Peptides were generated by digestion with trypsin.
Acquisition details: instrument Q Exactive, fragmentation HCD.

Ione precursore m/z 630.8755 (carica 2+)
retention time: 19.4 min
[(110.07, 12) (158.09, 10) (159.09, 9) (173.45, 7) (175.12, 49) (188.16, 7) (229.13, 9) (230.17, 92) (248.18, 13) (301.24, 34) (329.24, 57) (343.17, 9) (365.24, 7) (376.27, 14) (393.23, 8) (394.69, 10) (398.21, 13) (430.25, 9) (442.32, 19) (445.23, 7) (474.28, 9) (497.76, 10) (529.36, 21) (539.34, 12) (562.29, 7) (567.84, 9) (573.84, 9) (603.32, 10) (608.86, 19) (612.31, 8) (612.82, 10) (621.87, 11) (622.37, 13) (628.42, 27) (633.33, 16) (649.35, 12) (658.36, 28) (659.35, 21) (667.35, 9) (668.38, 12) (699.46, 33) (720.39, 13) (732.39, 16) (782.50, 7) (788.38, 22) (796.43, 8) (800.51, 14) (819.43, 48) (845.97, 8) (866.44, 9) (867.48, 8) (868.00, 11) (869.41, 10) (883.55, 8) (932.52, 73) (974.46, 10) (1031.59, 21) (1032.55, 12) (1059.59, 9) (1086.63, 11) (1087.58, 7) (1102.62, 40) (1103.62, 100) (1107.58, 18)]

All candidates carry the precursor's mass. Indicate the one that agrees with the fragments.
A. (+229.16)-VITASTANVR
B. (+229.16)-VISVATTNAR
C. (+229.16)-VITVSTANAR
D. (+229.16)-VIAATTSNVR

B: (+229.16)-VISVATTNAR. Series b and y, matched ions: 6 for A, 13 for B, 6 for C and 6 for D.

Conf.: 99%
What each peak is:
158.09: y1-NH3
175.12: y1
229.13: y2-NH3
230.17: tag ion
301.24: a1
329.24: b1
343.17: y3-NH3
442.32: b2
529.36: b3
562.29: y5
621.87: prec-H2O²⁺
622.37: prec-NH3²⁺
628.42: b4
633.33: y6
699.46: b5
732.39: y7
782.50: b6-H2O
800.51: b6
819.43: y8
883.55: b7-H2O
932.52: y9
1086.63: b9